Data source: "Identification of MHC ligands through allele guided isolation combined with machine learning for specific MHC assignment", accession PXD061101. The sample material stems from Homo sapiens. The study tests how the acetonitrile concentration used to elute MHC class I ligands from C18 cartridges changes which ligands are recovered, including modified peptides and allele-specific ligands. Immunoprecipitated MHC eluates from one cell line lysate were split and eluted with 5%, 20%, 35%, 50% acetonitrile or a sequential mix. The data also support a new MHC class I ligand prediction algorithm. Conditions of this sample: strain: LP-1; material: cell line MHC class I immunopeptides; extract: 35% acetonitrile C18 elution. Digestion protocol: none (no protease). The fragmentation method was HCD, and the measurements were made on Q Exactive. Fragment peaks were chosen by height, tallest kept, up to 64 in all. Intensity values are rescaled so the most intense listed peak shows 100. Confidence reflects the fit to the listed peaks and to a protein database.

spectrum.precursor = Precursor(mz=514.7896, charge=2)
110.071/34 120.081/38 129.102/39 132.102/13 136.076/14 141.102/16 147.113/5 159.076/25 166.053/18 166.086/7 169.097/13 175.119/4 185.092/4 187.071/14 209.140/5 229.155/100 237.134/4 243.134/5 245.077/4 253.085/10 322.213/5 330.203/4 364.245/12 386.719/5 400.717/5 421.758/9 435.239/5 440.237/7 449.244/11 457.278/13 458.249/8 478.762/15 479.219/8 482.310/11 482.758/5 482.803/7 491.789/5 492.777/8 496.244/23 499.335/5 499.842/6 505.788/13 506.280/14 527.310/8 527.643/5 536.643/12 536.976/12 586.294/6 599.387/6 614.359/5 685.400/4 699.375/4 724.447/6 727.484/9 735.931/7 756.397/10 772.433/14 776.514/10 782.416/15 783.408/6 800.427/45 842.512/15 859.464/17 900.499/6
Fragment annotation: 132.102 is y1 | 229.155 is y2 | 330.203 is y3 | 599.387 is y5 | 727.484 is y6 | 364.245 is y6(2+) | 842.512 is y7 | 421.758 is y7(2+) | 457.278 is y8(2+) | 187.071 is b2 | 586.294 is b5 | 699.375 is b6 | 800.427 is b7 | 400.717 is b7(2+) | 449.244 is b8(2+) | 782.416 is b7-H2O | 440.237 is b8-H2O(2+) | 159.076 is a2 | 772.433 is a7 | 505.788 is prec-H2O(2+) | 506.280 is prec-NH3(2+) | 499.335 is KRIT internal
Leading candidate: DADKRITPL (toss-up, 60%); or DADKRITPI (toss-up, 40%)
I/L variants: identical fragment masses.